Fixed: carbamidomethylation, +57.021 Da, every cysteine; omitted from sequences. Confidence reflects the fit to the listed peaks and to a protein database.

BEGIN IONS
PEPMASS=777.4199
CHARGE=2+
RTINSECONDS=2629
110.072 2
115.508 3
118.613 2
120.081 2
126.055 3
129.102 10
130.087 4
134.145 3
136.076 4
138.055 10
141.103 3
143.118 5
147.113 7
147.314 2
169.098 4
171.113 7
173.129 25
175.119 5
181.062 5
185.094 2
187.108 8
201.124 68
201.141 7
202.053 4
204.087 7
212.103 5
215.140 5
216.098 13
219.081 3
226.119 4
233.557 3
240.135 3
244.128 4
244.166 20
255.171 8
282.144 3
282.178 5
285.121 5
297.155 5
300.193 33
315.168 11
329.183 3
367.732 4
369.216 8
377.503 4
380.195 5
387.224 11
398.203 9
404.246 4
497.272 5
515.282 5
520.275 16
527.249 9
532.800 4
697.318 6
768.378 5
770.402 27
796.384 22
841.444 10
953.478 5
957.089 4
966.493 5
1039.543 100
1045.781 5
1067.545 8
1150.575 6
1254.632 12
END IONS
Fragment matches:
y1-H2O	129.102
y1-NH3	130.087
internal AP-CO	141.103
y1	147.113
internal AP	169.098
a2	173.129
internal VS	187.108
b2	201.124
internal PN	212.103
internal SQ	216.098
internal QP	226.119
y2	244.166
b3-H2O	282.178
internal VSQ-H2O	297.155
b3	300.193
internal VSQ	315.168
b4-H2O	369.216
b4	387.224
internal QPTA	398.203
b5-H2O	497.272
b5	515.282
y10^2	520.275
internal PNSEV	527.249
y7	770.402
y8	841.444
y10	1039.543
y11-NH3	1150.575
y12	1254.632
Candidate peptides:
- SLVSQPTAPNSEVPK	99%
PTMs: none
Theoretical neutral mass: 1552.8097 Da
Precursor mass error: +10.0 ppm
Backbone bonds with an ion: 8 of 14
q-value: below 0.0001
Source protein: FERM, ARHGEF and pleckstrin domain-containing protein 1 (Farp1, F8VPU2)
Order not fixed by the main ion series: S1-L2, P6-T7, P9-V13

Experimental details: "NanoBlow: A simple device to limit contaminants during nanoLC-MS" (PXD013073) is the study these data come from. The sample was sourced from Mus musculus. Sample details: material: brain tryptic digest; dose: 100 ng peptide injected. The peptides result from digestion with trypsin. Spectra from Q Exactive, fragmentation method HCD.